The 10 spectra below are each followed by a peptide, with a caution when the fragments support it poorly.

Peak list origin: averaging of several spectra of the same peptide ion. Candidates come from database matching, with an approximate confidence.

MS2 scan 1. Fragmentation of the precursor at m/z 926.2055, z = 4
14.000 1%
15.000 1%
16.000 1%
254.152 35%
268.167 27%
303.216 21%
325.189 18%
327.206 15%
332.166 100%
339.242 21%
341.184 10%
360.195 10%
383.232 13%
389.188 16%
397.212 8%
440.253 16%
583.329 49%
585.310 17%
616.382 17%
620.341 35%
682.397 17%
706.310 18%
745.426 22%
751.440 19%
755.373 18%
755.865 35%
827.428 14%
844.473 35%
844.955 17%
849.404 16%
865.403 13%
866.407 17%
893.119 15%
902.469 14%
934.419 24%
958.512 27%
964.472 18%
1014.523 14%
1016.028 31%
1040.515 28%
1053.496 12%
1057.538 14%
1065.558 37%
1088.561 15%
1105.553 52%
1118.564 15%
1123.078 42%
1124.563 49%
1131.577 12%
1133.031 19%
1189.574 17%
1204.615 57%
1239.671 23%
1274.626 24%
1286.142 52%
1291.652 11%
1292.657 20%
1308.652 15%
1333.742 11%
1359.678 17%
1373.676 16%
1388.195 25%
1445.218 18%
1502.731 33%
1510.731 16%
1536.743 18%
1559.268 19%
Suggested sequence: M(ox)AIGPVIDNGFYYDVDLDRTLTQEDVEALEKR
Conf.: 99%
Explained intensity: 43%; Order not shown by the fragments: M1-I3, P5-V6, L17-Q23, E24-V26, A28-E30, K31-R32
Ion assignments: {"int. GPV": 254.152, "b3-CH4SO": 268.167, "y2": 303.216, "b4-CH4SO": 325.189, "b3": 332.166, "b4": 389.188, "b6": 585.310, "y5": 616.382, "y6": 745.426, "y16++": 958.512, "y17++": 1016.028, "y18++": 1065.558, "y9": 1088.561, "y19++": 1123.078, "y20++": 1204.615, "y21++": 1286.142, "y22++": 1359.678, "y23++": 1388.195, "y24++": 1445.218, "y25++": 1502.731, "y26++": 1559.268}

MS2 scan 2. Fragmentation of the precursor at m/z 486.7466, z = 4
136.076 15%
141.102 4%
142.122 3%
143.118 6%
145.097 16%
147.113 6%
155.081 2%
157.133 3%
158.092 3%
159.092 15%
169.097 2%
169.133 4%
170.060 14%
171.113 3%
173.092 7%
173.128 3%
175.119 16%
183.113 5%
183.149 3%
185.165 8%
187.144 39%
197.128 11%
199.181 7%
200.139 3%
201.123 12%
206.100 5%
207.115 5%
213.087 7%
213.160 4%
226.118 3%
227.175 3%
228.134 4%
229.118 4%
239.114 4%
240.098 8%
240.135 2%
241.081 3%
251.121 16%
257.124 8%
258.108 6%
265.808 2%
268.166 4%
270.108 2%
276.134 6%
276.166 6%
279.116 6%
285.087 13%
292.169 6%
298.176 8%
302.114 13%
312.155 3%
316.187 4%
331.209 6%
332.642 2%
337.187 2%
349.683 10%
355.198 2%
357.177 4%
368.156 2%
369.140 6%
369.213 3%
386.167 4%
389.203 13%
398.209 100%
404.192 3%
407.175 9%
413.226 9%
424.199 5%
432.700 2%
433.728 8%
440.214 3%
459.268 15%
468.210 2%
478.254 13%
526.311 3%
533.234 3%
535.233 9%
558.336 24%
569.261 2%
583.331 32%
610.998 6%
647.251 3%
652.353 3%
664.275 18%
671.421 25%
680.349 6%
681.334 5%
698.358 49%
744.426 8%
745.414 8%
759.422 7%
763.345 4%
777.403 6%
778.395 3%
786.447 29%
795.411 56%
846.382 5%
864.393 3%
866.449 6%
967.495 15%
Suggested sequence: MFQQEVTITAPN(deam)GLHTR
Conf.: 99%
Explained intensity: 61%; Order not shown by the fragments: M1-F2
Ion assignments: {"int. AP-CO": 141.102, "int. GL-CO": 143.118, "int. TA-CO": 145.097, "int. TA-H2O": 155.081, "y1-NH3": 158.092, "int. AP": 169.097, "int. GL": 171.113, "int. TA": 173.092, "int. VT-CO": 173.128, "y1": 175.119, "int. VT-H2O": 183.113, "int. VT": 201.123, "y3++": 207.115, "int. PN(deam)": 213.087, "int. EV": 229.118, "int. HT": 239.114, "int. QE-H2O": 240.098, "a2": 251.121, "int. QQ": 257.124, "int. QE": 258.108, "y7+++": 265.808, "int. PN(deam)G": 270.108, "int. FQ": 276.134, "y2": 276.166, "b2": 279.116, "y5++": 292.169, "int. TIT-H2O": 298.176, "int. TIT": 316.187, "y6++": 349.683, "int. QEV": 357.177, "int. QQE-H2O": 368.156, "int. QQE": 386.167, "y7-H2O++": 389.203, "y7++": 398.209, "int. FQQ": 404.192, "b3": 407.175, "y3": 413.226, "y8++": 433.728, "y4": 526.311, "int. FQQE": 533.234, "b4": 535.233, "y5": 583.331, "b5-NH3": 647.251, "b5": 664.275, "y6-H2O": 680.349, "y6-NH3": 681.334, "y6": 698.358, "b6": 763.345, "y7-H2O": 777.403, "y7-H2O M+1": 778.395, "y7": 795.411, "b7-H2O": 846.382, "b7": 864.393, "y8": 866.449, "y9": 967.495}

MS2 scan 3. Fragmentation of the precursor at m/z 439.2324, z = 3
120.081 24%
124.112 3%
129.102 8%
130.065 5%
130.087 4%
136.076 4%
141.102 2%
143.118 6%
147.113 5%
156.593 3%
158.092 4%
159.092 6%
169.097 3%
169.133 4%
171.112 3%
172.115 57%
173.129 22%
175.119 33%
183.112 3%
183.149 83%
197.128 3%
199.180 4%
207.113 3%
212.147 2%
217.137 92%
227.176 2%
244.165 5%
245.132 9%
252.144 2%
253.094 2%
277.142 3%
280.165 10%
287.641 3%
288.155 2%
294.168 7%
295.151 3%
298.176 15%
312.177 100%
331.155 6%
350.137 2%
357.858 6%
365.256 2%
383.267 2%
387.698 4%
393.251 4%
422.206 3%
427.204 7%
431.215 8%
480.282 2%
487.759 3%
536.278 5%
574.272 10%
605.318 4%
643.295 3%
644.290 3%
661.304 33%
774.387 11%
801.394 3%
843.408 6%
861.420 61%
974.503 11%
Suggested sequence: MLPISLSFDHR
Conf.: 99%
Explained intensity: 65%; Order not shown by the fragments: M1-L2
Ion assignments: {"F immonium": 120.081, "y2++": 156.593, "y1-NH3": 158.092, "y1": 175.119, "a2": 217.137, "b2": 245.132, "int. DH": 253.094, "int. PIS-H2O": 280.165, "y4++": 287.641, "int. SLS": 288.155, "y2-H2O": 294.168, "y2-NH3": 295.151, "int. PIS": 298.176, "y2": 312.177, "y5++": 331.155, "int. SFD": 350.137, "y9+++": 357.858, "y6++": 387.698, "y7-H2O++": 422.206, "y3": 427.204, "y7++": 431.215, "y8++": 487.759, "y9++": 536.278, "y4": 574.272, "y5-H2O": 643.295, "y5": 661.304, "y6": 774.387, "y7-H2O": 843.408, "y7": 861.420, "y8": 974.503}

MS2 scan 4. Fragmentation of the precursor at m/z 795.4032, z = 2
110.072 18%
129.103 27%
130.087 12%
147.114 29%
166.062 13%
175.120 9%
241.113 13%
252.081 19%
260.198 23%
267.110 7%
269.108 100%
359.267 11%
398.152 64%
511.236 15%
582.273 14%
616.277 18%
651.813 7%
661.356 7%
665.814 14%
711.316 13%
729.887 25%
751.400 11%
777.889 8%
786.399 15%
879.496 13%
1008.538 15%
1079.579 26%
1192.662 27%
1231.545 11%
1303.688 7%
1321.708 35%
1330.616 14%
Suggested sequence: MHELAEKNYDVIK
Conf.: 99%
Explained intensity: 91%; Order not shown by the fragments: N8-D10
Ion assignments: {"H immonium": 110.072, "y1-H2O": 129.103, "y1-NH3": 130.087, "y1": 147.114, "a2": 241.113, "y2": 260.198, "int. HE": 267.110, "b2": 269.108, "y3": 359.267, "b3": 398.152, "b4": 511.236, "b5": 582.273, "b10++": 616.277, "y11++": 661.356, "b11++": 665.814, "b6": 711.316, "y12++": 729.887, "y6": 751.400, "precursor-H2O++": 786.399, "y7": 879.496, "y8": 1008.538, "y9": 1079.579, "y10": 1192.662, "b10": 1231.545, "y11-H2O": 1303.688, "y11": 1321.708, "b11": 1330.616}

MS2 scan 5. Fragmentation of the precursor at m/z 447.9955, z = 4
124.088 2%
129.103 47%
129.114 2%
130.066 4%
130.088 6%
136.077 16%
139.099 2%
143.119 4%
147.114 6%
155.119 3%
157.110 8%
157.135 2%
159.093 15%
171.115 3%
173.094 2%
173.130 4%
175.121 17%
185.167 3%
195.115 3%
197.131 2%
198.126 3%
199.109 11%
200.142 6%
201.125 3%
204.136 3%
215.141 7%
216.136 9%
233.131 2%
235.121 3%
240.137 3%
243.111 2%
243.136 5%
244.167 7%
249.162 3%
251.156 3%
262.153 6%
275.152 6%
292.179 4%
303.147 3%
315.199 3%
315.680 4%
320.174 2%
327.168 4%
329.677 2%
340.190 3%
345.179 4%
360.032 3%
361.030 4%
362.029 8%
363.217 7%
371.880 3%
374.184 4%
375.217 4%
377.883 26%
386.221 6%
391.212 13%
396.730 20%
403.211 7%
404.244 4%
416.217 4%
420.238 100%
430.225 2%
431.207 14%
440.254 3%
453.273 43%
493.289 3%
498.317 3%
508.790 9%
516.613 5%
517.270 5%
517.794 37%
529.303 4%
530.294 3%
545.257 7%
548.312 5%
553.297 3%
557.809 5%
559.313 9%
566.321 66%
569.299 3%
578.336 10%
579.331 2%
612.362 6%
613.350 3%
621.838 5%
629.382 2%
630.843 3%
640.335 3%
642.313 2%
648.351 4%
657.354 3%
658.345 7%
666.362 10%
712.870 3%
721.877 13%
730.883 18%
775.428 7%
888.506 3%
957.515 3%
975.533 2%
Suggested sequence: LSKEAEPEIYNAIRR
Conf.: 99%
Explained intensity: 48%; Order not shown by the fragments: L1-S2, N11-R14
Ion assignments: {"R immonium": 129.114, "Y immonium": 136.077, "y1-H2O": 157.110, "a2": 173.130, "y1": 175.121, "int. SK-H2O": 198.126, "b2": 201.125, "int. EI-CO": 215.141, "int. SK": 216.136, "int. EI": 243.136, "y5++": 315.199, "int. SKE-H2O": 327.168, "b6++": 329.677, "int. PEI": 340.190, "int. SKE": 345.179, "y9+++": 377.883, "y6++": 396.730, "int. SKEA": 416.217, "b4-H2O": 440.254, "y7++": 453.273, "y4-NH3": 498.317, "y8-H2O++": 508.790, "y8++": 517.794, "b5": 529.303, "y13+++": 530.294, "y9-NH3++": 557.809, "y9++": 566.321, "y5-NH3": 612.362, "y10-H2O++": 621.838, "y10++": 630.843, "b6-H2O": 640.335, "y11-H2O++": 657.354, "b6": 658.345, "y11++": 666.362, "y12-H2O++": 721.877, "y12++": 730.883, "y6-NH3": 775.428, "y7-NH3": 888.506}

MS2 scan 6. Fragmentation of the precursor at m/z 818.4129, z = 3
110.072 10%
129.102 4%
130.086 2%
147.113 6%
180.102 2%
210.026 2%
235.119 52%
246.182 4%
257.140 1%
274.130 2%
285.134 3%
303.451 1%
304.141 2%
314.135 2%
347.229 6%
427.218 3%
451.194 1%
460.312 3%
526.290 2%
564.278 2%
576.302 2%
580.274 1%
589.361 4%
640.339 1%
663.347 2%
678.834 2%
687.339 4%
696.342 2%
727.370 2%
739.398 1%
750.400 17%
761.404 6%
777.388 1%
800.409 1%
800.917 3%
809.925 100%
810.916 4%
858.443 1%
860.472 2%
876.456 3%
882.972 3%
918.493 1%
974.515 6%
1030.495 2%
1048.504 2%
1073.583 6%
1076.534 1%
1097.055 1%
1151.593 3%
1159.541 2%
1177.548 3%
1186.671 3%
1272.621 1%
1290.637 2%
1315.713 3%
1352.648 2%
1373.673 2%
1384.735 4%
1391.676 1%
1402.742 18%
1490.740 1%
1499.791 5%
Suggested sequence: LM(ox)DNQAPTTSVKPPSGPNGAWLR
Conf.: 60%
Ion assignments: {"y8-NH3++": 427.218, "y11++": 576.302, "y17++": 882.972, "y18++": 918.493, "y21++": 1097.055, "y11": 1151.593}

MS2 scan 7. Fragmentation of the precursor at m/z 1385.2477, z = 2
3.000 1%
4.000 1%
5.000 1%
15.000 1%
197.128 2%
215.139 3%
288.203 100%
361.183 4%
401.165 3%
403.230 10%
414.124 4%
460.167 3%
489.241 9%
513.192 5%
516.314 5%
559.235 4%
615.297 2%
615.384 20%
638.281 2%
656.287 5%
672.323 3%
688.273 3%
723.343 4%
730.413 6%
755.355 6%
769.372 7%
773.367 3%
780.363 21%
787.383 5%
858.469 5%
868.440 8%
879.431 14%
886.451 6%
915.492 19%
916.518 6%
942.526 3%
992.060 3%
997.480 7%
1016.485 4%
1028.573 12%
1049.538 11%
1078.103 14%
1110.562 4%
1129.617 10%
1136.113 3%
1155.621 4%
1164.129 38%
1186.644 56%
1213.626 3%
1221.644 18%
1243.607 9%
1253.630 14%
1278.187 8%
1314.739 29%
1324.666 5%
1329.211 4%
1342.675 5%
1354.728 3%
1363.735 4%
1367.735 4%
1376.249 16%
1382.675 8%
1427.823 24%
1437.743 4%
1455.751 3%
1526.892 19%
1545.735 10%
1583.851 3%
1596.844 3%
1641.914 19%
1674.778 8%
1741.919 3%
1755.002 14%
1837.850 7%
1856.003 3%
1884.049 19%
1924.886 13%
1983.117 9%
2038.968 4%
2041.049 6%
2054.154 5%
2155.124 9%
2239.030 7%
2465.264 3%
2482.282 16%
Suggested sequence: LTLN(deam)GDTAVELDVLKGTLGQDVIDIR
Conf.: 99%
Explained intensity: 71%; Order not shown by the fragments: L1-T2, G5-D6, I25-R26
Ion assignments: {"b2-H2O": 197.128, "b2": 215.139, "y2": 288.203, "int. LN(deam)GD": 401.165, "y3": 403.230, "y4": 516.314, "b6": 615.297, "y5": 615.384, "y6": 730.413, "b8-H2O": 769.372, "b8": 787.383, "y7": 858.469, "b9-H2O": 868.440, "b9": 886.451, "y8": 915.492, "y17++": 942.526, "y18++": 992.060, "b10-H2O": 997.480, "y9": 1028.573, "b11-H2O": 1110.562, "y10": 1129.617, "y22-NH3++": 1155.621, "y22++": 1164.129, "y11": 1186.644, "y23++": 1221.644, "b12": 1243.607, "y24++": 1278.187, "y12": 1314.739, "b13-H2O": 1324.666, "b13": 1342.675, "precursor-H2O++": 1376.249, "y13": 1427.823, "b14-H2O": 1437.743, "b14": 1455.751, "y14": 1526.892, "b15": 1583.851, "y15": 1641.914, "b17": 1741.919, "y16": 1755.002, "y17": 1884.049, "y18": 1983.117, "y19": 2054.154, "b21": 2155.124, "b24-NH3": 2465.264, "b24": 2482.282}

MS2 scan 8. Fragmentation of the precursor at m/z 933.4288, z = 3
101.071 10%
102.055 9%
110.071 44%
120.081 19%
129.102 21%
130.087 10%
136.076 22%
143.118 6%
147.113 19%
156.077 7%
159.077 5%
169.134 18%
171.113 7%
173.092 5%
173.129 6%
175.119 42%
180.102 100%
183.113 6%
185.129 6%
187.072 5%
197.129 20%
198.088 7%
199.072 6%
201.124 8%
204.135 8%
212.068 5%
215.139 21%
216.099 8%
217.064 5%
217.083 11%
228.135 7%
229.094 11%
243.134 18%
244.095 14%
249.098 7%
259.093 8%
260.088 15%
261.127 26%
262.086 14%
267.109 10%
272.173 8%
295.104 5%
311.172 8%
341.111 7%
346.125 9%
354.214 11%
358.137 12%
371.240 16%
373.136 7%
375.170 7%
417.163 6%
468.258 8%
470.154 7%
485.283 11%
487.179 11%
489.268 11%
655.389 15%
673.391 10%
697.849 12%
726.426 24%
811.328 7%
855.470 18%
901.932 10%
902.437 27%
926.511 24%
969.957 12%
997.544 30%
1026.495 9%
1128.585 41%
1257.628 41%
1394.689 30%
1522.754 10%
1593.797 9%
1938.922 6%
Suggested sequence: LM(ox)NNEEISEEAQHEMAAEAGINPVR
Conf.: 99%
Explained intensity: 65%; Order not shown by the fragments: L1-M2, N4-E6, S8-E10, G20-I21, P23-V24
Ion assignments: {"Q immonium": 101.071, "E immonium": 102.055, "H immonium": 110.071, "int. GI-CO": 143.118, "int. GI": 171.113, "int. IS-CO": 173.129, "y1": 175.119, "int. IS-H2O": 183.113, "b2-CH4SO": 197.129, "int. SE-H2O": 199.072, "int. IS": 201.124, "int. EI-CO": 215.139, "int. NE-CO": 216.099, "int. SE": 217.083, "int. IN": 228.135, "int. NN": 229.094, "int. EI": 243.134, "int. NE": 244.095, "int. HE-H2O": 249.098, "int. EE": 259.093, "b2": 261.127, "int. M(ox)N": 262.086, "int. HE": 267.109, "b3-CH4SO": 311.172, "int. SEE": 346.125, "y3-NH3": 354.214, "int. NNE": 358.137, "y3": 371.240, "int. NEE": 373.136, "b3": 375.170, "int. SEEA": 417.163, "y4-NH3": 468.258, "y4": 485.283, "int. NNEE": 487.179, "y6": 655.389, "y13++": 697.849, "y7": 726.426, "y8": 855.470, "y9": 926.511, "y18++": 969.957, "y10": 997.544, "y19++": 1026.495, "y11": 1128.585, "y12": 1257.628, "y13": 1394.689, "y14": 1522.754, "y15": 1593.797}

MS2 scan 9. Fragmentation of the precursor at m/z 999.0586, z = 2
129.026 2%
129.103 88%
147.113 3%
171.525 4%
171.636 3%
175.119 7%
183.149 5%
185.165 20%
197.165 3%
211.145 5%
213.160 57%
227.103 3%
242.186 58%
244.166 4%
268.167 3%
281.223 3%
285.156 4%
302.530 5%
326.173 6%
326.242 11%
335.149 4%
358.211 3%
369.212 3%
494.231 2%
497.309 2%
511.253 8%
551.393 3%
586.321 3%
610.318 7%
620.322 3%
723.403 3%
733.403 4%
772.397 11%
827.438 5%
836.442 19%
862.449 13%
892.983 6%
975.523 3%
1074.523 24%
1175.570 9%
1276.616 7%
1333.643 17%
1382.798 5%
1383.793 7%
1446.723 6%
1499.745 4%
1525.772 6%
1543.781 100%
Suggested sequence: LVLKPLGTTPDEITAIC(cam)R
Conf.: 99%
Explained intensity: 70%; Order not shown by the fragments: L1-V2, P10-D11, T14-I16
Ion assignments: {"y1": 175.119, "int. PL-CO": 183.149, "a2": 185.165, "int. PL": 211.145, "b2": 213.160, "int. LK": 242.186, "int. PLG": 268.167, "b3": 326.242, "y2": 335.149, "int. PLGT": 369.212, "b5": 551.393, "y5": 620.322, "y6": 733.403, "y14++": 772.397, "y15-H2O++": 827.438, "y15++": 836.442, "y7": 862.449, "y16++": 892.983, "y9": 1074.523, "y10": 1175.570, "y11": 1276.616, "y12": 1333.643, "y13": 1446.723, "y14-H2O": 1525.772, "y14": 1543.781}

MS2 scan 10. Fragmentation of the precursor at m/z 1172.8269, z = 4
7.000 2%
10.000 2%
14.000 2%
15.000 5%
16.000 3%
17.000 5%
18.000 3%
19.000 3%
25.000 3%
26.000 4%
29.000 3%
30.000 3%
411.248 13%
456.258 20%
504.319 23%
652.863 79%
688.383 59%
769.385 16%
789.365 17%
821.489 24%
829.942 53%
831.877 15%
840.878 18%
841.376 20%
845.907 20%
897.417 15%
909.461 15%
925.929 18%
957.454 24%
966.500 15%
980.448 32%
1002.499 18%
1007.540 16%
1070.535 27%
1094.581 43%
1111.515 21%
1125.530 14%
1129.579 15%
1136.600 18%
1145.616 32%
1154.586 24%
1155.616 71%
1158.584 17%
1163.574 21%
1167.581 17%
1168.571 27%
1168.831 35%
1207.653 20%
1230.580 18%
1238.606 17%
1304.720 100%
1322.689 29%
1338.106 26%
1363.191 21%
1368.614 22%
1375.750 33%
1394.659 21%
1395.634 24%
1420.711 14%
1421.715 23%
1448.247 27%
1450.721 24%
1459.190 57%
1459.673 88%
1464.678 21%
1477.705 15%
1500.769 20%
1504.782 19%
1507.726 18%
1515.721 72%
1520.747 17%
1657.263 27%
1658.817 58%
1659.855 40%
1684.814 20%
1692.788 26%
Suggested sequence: LRGEPSEGMLC(cam)SFSELGISDDHSGIIELPADAPIGTDIREYLK
Conf.: 90%
Explained intensity: 59%; Order not shown by the fragments: L1-E4, P5-E7, G8-M9, S12-F13, S14-E15, S19-I25, P29-D31, G35-D37, I38-K43
Ion assignments: {"y6++": 411.248, "b4": 456.258, "y11++": 652.863, "y12++": 688.383, "b7": 769.385, "y6": 821.489, "y15++": 829.942, "b15-H2O++": 831.877, "b15++": 840.878, "b15++ M+1": 841.376, "b16++": 897.417, "b17++": 925.929, "b9": 957.454, "y18++": 1007.540, "b10": 1070.535, "y9": 1094.581, "precursor-NH3++++": 1168.571, "precursor-NH3++++ M+1": 1168.831, "y10": 1207.653, "b11": 1230.580, "y11": 1304.720, "b25++": 1338.106, "y25++": 1363.191, "y12": 1375.750, "b26++": 1394.659, "y27++": 1448.247, "b27++": 1459.190, "b27++ M+1": 1459.673, "b13": 1464.678, "y28++": 1504.782, "b28++": 1515.721, "b31++": 1657.263, "b32++": 1692.788}

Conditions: The sample was prepared from Escherichia coli. Fragmentation was done with HCD.